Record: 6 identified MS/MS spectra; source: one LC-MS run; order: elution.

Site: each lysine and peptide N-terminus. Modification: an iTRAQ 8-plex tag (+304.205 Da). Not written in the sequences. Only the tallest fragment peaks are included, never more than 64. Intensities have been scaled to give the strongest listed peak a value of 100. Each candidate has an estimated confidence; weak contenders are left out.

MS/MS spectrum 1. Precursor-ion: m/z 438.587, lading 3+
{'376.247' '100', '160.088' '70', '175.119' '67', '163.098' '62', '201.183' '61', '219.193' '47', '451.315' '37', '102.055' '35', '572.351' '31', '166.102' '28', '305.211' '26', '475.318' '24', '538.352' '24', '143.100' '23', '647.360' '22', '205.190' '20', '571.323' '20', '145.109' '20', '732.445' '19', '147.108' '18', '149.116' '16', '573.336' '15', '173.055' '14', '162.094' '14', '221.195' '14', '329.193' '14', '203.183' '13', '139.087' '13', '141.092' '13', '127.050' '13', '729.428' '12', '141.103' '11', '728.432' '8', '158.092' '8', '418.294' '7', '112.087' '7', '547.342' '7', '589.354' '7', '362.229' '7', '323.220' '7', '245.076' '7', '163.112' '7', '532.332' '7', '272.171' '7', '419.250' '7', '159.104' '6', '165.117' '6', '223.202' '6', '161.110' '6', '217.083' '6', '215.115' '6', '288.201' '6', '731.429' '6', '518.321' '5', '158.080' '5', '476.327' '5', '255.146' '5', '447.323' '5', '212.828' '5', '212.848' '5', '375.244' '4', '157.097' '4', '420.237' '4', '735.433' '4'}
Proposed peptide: AVGDESK, probability 98%
Theoretical neutral mass: 1312.7448 Da | Intensity explained: 25% | Cleavages seen: 6 of 6
Fragment matches: 102.055: imm. E; 305.211: whole tag; 376.247: b1; 447.323: a2; 451.315: y1; 475.318: b2; 532.332: b3; 538.352: y2; 647.360: b4

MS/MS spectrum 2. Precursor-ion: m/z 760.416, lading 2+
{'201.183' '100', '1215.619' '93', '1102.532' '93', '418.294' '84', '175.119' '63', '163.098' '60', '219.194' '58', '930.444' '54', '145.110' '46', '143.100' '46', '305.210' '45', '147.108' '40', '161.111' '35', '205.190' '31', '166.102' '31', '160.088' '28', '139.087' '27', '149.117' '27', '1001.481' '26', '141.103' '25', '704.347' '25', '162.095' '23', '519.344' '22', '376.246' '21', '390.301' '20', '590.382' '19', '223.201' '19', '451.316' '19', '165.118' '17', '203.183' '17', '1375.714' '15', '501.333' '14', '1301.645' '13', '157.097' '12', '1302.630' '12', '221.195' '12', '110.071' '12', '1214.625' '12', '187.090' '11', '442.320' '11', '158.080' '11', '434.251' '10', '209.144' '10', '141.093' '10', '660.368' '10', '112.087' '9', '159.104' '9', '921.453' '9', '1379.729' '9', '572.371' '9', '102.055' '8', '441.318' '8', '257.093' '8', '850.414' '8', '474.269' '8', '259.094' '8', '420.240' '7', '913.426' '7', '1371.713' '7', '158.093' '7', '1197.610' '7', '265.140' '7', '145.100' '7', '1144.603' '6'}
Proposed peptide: ITAPEGNMGGLR, probability 90%
Theoretical neutral mass: 1518.8131 Da | Intensity explained: 34% | Cleavages seen: 5 of 11
Fragment matches: 102.055: imm. E; 112.087: imm. R-NH3; 158.093: y1-NH3; 175.119: y1; 305.210: whole tag; 390.301: a1; 418.294: b1; 501.333: b2-H2O; 519.344: b2; 572.371: b3-H2O; 590.382: b3; 704.347: y7; 913.426: y9-NH3; 930.444: y9; 1001.481: y10; 1102.532: y11; 1214.625: b10-H2O

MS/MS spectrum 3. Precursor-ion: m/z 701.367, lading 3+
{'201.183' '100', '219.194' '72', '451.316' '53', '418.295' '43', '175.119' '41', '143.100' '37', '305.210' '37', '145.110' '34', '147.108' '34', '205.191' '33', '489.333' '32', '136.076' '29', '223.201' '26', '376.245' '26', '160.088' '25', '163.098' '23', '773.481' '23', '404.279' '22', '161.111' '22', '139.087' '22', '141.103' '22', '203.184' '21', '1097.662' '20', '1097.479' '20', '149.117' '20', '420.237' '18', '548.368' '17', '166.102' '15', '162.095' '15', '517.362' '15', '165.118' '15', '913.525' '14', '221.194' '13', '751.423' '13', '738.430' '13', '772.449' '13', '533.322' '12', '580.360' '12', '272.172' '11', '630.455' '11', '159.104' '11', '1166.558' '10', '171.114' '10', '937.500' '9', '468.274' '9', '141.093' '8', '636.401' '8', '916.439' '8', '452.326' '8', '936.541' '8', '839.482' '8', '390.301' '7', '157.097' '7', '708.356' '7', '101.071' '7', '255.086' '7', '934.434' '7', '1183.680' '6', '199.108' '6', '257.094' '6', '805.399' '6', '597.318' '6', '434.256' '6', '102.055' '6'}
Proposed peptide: IAFDGENDPTGTEK, probability 99%
Theoretical neutral mass: 2101.0789 Da | Intensity explained: 23% | Cleavages seen: 10 of 13
Fragment matches: 102.055: imm. E; 305.210: whole tag; 390.301: a1; 418.295: b1; 420.237: y5²⁺; 451.316: y1; 489.333: b2; 580.360: y2; 636.401: b3; 738.430: y4; 751.423: b4; 839.482: y5; 936.541: y6; 937.500: b6; 1166.558: b8

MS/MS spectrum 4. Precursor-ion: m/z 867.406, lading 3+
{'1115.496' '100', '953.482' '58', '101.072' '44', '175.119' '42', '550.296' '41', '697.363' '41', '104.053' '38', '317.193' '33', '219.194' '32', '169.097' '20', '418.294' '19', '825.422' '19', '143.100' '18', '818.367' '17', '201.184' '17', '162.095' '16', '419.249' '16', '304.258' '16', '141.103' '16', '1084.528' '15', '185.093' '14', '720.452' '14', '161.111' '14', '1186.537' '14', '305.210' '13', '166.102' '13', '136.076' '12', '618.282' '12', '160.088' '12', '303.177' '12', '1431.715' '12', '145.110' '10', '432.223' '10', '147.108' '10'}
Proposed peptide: NMFQQMQTTAPAEAEGEDAAR, probability 99%
Theoretical neutral mass: 2599.1950 Da | Intensity explained: 69% | Cleavages seen: 13 of 20
Fragment matches: 101.072: imm. Q; 104.053: imm. M; 141.103: int(AP-CO); 169.097: int(AP); 175.119: y1; 305.210: whole tag; 317.193: y3; 419.249: b1; 432.223: y4; 550.296: b2; 618.282: y6; 697.363: b3; 818.367: y8; 825.422: b4; 953.482: b5; 1084.528: b6; 1115.496: y11; 1186.537: y12

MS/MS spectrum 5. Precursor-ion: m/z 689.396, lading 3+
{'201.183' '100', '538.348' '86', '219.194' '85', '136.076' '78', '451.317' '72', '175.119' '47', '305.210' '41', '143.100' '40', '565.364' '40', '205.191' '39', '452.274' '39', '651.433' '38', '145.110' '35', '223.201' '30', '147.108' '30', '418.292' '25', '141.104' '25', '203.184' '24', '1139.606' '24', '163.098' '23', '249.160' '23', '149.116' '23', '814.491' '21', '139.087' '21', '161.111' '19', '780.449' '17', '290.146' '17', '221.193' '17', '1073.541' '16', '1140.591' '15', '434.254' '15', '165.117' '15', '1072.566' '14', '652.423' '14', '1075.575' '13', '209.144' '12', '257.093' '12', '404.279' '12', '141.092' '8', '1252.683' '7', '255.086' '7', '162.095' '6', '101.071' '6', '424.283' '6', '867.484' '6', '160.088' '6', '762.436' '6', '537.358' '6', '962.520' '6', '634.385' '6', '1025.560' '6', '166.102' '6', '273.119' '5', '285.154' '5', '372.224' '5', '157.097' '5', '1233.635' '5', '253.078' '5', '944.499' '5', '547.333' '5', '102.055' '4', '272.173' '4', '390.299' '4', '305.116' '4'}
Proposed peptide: FISQSTGNLYISK, probability 99%
Theoretical neutral mass: 2065.1669 Da | Intensity explained: 37% | Cleavages seen: 10 of 12
Fragment matches: 101.071: imm. Q; 136.076: imm. Y; 273.119: int(TGN); 285.154: int(GNL); 305.210: whole tag; 424.283: a1; 451.317: y1; 452.274: b1; 538.348: y2; 565.364: b2; 634.385: b3-H2O; 651.433: y3; 762.436: b4-H2O; 780.449: b4; 814.491: y4; 867.484: b5; 1025.560: b7; 1139.606: b8; 1252.683: b9

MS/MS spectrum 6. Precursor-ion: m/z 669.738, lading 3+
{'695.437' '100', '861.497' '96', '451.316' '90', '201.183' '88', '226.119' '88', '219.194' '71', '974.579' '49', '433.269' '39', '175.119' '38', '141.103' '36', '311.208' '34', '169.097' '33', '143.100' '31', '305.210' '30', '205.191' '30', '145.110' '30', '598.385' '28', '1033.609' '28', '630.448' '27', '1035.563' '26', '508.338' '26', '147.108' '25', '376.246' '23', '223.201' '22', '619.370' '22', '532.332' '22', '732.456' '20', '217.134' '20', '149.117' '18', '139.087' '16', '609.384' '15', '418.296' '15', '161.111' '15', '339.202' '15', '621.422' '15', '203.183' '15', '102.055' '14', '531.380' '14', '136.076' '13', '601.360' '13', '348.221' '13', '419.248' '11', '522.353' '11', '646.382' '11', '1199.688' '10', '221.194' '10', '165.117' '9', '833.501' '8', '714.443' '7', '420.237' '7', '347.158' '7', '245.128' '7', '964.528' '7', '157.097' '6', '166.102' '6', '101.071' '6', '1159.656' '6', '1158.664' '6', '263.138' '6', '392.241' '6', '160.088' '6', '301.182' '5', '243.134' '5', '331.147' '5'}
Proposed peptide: QVSLEIPAGLPFK, probability 99%
Theoretical neutral mass: 2006.2026 Da | Intensity explained: 42% | Cleavages seen: 9 of 12
Fragment matches: 101.071: imm. Q; 102.055: imm. E; 226.119: int(PAG); 305.210: whole tag; 339.202: int(IPAG); 348.221: y3²⁺; 433.269: b1; 451.316: y1; 598.385: y2; 601.360: b3-H2O; 619.370: b3; 695.437: y3; 714.443: b4-H2O; 732.456: b4; 833.501: a5; 861.497: b5; 974.579: b6; 1199.688: b9

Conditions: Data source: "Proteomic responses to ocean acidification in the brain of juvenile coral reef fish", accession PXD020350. The origin of the sample is Acanthochromis polyacanthus. Conditions of this sample: material: whole brain; time: juvenile, 5 weeks old; extract: protein, tryptic peptides, SCX fractionated; mixed channels: control and elevated CO2 (short-term, long-term, inter-generational) for sensitive and tolerant parental phenotypes. The peptides result from digestion with trypsin. Run on Q Exactive HF.